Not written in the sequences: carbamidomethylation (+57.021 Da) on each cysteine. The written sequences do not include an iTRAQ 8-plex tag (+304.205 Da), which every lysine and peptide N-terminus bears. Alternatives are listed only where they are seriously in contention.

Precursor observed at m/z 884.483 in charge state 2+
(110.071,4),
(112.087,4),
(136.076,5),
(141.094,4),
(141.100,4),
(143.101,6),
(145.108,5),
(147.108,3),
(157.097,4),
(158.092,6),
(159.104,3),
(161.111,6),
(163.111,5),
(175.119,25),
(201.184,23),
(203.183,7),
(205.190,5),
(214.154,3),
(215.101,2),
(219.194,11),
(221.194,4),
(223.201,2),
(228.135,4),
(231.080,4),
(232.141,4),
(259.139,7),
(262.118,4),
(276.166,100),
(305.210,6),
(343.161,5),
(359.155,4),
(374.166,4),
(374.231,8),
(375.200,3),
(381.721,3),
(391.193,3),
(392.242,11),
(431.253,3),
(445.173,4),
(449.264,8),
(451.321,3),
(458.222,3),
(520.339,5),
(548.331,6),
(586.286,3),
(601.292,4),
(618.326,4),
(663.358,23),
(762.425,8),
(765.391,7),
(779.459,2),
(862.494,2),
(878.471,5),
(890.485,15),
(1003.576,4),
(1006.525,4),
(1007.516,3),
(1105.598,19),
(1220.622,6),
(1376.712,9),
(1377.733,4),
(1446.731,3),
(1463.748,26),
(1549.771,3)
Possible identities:
1. SGVN(deam)VQIFNLDTR | 99%
Mods: deamidation on N4; Matched intensity: 64%; Backbone bonds with an ion: 11 of 12; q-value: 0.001
Fragment assignments:
ion	m/z
y1	175.119
y2	276.166
y3	391.193
y5	618.326
y6	765.391
y7	878.471
y8	1006.525
y9	1105.598
y10	1220.622
y12	1376.712
b1	392.242
b2	449.264
b3	548.331
b4	663.358
b5	762.425
b6	890.485
b7	1003.576
y1-NH3	158.092
y2-NH3	259.139
y3-NH3	374.166
y5-NH3	601.292
b2-H2O	431.253
a3	520.339
a6	862.494
internal GV	157.097
internal VN(deam)	215.101
internal VQ	228.135
internal FN	262.118
internal N(deam)VQ	343.161
internal IFN	375.200
immonium R-NH3	112.087
whole tag	305.210

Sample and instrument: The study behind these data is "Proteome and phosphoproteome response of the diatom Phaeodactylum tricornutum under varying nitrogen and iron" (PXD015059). In terms of species, the sample is from Phaeodactylum tricornutum. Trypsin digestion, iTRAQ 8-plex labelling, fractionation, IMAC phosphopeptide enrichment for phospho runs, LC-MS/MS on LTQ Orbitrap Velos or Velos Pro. Experimental condition: material: cells. Digestion: trypsin. The spectra were recorded on LTQ Orbitrap Velos.